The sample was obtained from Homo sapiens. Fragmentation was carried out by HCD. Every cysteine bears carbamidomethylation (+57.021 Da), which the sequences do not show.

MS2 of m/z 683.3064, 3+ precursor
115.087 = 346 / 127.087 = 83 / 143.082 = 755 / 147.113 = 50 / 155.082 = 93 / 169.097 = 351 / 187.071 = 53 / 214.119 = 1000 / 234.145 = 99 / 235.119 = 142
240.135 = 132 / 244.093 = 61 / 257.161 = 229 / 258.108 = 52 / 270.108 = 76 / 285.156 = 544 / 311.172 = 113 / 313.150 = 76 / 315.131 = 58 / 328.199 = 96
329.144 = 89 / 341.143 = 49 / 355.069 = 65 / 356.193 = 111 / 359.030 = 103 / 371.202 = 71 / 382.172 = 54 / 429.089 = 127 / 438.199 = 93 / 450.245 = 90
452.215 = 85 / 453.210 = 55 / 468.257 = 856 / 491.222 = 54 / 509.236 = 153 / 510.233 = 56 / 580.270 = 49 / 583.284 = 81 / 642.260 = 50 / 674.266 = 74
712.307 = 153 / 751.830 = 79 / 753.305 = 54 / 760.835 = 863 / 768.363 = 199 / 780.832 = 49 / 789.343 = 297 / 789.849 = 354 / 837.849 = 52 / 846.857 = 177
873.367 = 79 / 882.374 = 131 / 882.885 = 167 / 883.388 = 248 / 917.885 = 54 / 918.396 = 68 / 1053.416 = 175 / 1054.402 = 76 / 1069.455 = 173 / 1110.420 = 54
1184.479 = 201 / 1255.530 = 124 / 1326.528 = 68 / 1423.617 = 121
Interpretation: AAAAADGPPAADGEDGQDPHSK
Posterior probability: 99%
PTMs: none
Precursor error: +4.6 ppm
Share of listed intensity explained: 86%
Organism: Homo sapiens
Precursor neutral mass: 2046.897 Da
Order not fixed by the main ion series: P9-A10, G13-E14, G16-Q17
Peaks accounted for: b3 (214.119), y15 2+ (760.835), y4 (468.257), b2 (143.082), b4 (285.156), y16 2+ iso1 (789.849), int. PA (169.097), a2 (115.087), y16 2+ (789.343), y8 (883.388), a4 (257.161), y11 (1184.479), y7 (768.363), y17 2+ (846.857), y10 (1069.455), y14 2+ (712.307), int. PPAADG (509.236), int. PH (235.119), int. PAA (240.135), y18 2+ (882.374), y12 (1255.530), y14 (1423.617), b5 (356.193), y2 (234.145), a5 (328.199), int. GP (155.082), y4-H2O (450.245), int. AAAD (329.144), int. PPAAD (452.215), int. GP-CO (127.087), y5 (583.284), y18-H2O 2+ (873.367), y15-H2O 2+ (751.830), int. DGP (270.108), y3 (371.202), int. QD (244.093), int. AADG (315.131), b7-H2O (510.233), b6-H2O (453.210), y19 2+ (917.885), int. AD (187.071), int. AAD (258.108), y17-H2O 2+ (837.849), y1 (147.113), y16-NH3 2+ (780.832), int. QDP (341.143)